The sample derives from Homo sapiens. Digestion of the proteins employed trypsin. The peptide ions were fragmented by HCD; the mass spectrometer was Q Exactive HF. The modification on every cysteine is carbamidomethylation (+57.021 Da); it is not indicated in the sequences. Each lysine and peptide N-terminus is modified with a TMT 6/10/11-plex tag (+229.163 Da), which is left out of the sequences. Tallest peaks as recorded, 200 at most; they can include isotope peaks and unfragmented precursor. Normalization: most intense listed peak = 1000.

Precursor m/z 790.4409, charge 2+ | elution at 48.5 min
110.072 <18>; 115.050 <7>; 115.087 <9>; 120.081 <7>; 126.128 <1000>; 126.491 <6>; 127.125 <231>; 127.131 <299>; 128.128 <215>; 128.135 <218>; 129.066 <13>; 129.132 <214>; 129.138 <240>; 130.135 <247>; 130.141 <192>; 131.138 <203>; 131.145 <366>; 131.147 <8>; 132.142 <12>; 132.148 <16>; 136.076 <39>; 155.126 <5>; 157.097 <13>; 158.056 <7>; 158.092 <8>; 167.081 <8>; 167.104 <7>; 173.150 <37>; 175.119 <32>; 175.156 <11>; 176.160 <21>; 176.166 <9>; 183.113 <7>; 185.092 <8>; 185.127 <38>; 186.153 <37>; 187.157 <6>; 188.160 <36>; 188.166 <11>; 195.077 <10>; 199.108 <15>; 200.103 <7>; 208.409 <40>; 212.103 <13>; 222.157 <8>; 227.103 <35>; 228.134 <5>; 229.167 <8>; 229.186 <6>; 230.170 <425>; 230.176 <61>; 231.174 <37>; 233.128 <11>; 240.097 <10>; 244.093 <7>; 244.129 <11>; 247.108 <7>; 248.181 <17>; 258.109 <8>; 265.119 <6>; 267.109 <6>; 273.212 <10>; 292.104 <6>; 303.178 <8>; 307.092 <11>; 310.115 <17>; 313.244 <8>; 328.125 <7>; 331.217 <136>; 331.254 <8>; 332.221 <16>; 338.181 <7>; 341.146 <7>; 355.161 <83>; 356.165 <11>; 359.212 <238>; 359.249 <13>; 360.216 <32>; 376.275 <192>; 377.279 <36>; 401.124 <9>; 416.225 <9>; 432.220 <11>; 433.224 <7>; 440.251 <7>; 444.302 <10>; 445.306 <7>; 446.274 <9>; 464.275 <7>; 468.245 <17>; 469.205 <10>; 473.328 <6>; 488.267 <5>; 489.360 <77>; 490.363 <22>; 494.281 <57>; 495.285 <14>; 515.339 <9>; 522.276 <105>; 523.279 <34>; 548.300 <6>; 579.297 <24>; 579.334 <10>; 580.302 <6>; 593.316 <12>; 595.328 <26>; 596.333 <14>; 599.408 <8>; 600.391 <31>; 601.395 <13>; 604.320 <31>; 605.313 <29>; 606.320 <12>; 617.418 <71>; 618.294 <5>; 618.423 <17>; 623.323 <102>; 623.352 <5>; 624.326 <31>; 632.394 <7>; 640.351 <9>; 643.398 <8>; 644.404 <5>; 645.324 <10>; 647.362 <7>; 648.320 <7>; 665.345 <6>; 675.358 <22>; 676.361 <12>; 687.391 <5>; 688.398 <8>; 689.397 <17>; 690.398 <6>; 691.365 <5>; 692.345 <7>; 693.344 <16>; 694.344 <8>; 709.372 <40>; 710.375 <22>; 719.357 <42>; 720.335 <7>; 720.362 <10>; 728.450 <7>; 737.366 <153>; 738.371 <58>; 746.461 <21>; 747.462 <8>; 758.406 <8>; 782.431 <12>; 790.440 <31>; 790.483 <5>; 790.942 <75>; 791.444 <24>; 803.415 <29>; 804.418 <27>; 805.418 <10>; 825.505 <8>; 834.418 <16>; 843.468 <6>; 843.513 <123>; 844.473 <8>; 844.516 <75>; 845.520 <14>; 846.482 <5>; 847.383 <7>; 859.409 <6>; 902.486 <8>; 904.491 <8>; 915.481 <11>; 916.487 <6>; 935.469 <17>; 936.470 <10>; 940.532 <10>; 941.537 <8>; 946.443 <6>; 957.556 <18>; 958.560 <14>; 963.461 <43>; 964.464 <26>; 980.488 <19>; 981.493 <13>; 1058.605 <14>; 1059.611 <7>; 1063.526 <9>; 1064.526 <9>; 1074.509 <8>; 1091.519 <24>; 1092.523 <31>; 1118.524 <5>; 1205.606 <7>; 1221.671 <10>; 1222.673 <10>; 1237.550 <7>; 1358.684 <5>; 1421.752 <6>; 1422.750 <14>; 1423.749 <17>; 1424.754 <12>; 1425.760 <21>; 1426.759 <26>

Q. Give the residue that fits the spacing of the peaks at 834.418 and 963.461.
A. The distance between the peaks is 129.043, which fits the residue mass of glutamate (E), 129.043.

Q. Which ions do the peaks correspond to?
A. {"376.275": "y1 +K", "489.360": "y2 +I", "617.418": "y3 +Q", "746.461": "y4 +E", "843.513": "y5 +P", "957.556": "y6 +N", "1058.605": "y7 +T", "1221.671": "y8 +Y", "359.212": "b1 +E", "522.276": "b2 +Y", "623.323": "b3 +T", "737.366": "b4 +N", "834.418": "b5 +P", "963.461": "b6 +E", "1091.519": "b7 +Q", "359.249": "y1-NH3", "599.408": "y3-H2O", "600.391": "y3-NH3", "728.450": "y4-H2O", "825.505": "y5-H2O", "940.532": "y6-NH3", "605.313": "b3-H2O", "719.357": "b4-H2O", "720.335": "b4-NH3", "946.443": "b6-NH3", "331.217": "a1", "494.281": "a2", "595.328": "a3", "709.372": "a4", "935.469": "a6", "1063.526": "a7", "790.440": "precursor++", "199.108": "PE-CO internal", "212.103": "NP internal", "227.103": "PE internal", "240.097": "EQ-H2O internal", "247.108": "YT-H2O internal", "258.109": "EQ internal", "265.119": "YT internal", "341.146": "NPE internal", "355.161": "PEQ internal", "468.245": "PEQI internal", "469.205": "NPEQ internal", "136.076": "Imm-Y", "230.170": "whole tag", "126.128": "tag reporter", "127.125": "tag reporter", "127.131": "tag reporter", "128.128": "tag reporter", "128.135": "tag reporter", "129.132": "tag reporter", "129.138": "tag reporter", "130.135": "tag reporter", "130.141": "tag reporter", "131.138": "tag reporter", "131.145": "tag reporter", "131.147": "tag reporter", "132.142": "tag reporter 13C", "132.148": "tag reporter 13C", "231.174": "whole tag 13C", "332.221": "a1 13C", "356.165": "PEQ internal 13C", "360.216": "b1 13C", "377.279": "y1 13C", "490.363": "y2 13C", "495.285": "a2 13C", "523.279": "b2 13C", "596.333": "a3 13C", "601.395": "y3-NH3 13C", "606.320": "b3-H2O 13C", "618.423": "y3 13C", "624.326": "b3 13C", "710.375": "a4 13C", "720.362": "b4-H2O 13C", "738.371": "b4 13C", "747.462": "y4 13C", "844.516": "y5 13C", "845.520": "y5 13C2", "936.470": "a6 13C", "941.537": "y6-NH3 13C", "958.560": "y6 13C", "964.464": "b6 13C", "1059.611": "y7 13C", "1064.526": "a7 13C", "1092.523": "b7 13C", "1222.673": "y8 13C"}

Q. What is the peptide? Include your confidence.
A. EYTNPEQIK
Estimated probability: 99%
Other contenders: none found

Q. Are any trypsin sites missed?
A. Count: 0.

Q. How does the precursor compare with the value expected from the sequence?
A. That is an error of +0.8 ppm, since the calculated m/z is 790.4402.

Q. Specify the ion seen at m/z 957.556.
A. Peak m/z 957.556 -> y6: the last 6 residues (NPEQIK), charge 1+.